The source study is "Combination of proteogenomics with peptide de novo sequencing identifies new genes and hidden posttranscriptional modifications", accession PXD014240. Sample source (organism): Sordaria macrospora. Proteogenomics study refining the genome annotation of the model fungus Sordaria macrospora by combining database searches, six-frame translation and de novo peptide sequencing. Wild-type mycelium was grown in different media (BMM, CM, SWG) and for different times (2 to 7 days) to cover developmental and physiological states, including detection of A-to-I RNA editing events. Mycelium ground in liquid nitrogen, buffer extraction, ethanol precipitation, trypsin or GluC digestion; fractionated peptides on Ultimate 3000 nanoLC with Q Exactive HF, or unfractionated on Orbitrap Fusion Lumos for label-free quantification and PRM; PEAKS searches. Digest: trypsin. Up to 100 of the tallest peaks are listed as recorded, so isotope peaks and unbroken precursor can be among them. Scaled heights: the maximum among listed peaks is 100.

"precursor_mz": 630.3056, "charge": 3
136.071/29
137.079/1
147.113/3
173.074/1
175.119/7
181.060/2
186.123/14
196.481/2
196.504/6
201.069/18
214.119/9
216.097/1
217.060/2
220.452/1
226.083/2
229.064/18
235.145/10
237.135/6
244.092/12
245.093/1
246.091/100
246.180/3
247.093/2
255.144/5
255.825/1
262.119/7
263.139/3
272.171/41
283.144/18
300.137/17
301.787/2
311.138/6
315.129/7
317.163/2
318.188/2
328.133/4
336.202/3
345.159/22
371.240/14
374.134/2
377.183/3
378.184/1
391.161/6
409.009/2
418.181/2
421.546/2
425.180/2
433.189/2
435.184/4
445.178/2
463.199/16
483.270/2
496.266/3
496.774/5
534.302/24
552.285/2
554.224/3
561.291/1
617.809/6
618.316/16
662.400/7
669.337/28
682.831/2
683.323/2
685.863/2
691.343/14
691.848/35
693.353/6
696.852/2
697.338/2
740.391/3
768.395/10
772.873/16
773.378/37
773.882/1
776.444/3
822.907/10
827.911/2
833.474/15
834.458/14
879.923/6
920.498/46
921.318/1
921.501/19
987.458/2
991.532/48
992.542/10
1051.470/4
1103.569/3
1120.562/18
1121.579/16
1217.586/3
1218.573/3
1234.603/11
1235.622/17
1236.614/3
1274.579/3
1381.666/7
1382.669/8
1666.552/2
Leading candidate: MNVYFNEASGNKYVPR
Estimated probability: 0.99
Modified residues: none
Error: +0.6 ppm
Bond coverage: 14 of 15
Interpreted peaks: 175.119 (y1); 186.123 (y3(2+)); 214.119 (int. NV); 216.097 (int. ASG); 226.083 (int. NE-18); 229.064 (b2-17); 235.145 (int. VY-28); 244.092 (int. NE); 246.091 (b2); 247.093 (b2 iso1); 255.144 (y2-17); 262.119 (int. FN); 263.139 (int. VY); 272.171 (y2); 283.144 (int. YF-28); 311.138 (int. YF); 315.129 (int. NEA); 317.163 (a3); 328.133 (b3-17); 345.159 (b3); 371.240 (y3); 377.183 (int. NVY); 378.184 (int. NVY iso1); 391.161 (int. FNE); 425.180 (int. YFN); 496.266 (y9(2+)); 534.302 (y4); 552.285 (y10-17(2+)); 554.224 (int. YFNE); 617.809 (y11(2+)); 662.400 (y5); 682.831 (y12-17(2+)); 691.343 (y12(2+)); 772.873 (y13(2+)); 776.444 (y6); 833.474 (y7); 920.498 (y8); 921.501 (y8 iso1); 991.532 (y9); 992.542 (y9 iso1); 1120.562 (y10); 1217.586 (y11-17); 1234.603 (y11); 1381.666 (y12); 1382.669 (y12 iso1)
Further peaks fit a co-eluting peptide: HVVFGEVADDQSM(ox)NVVK (3+), giving 147.113 (y1); 237.135 (b2); 246.180 (y2); 336.202 (b3); 483.270 (b4); 669.337 (b6); 1051.470 (y9)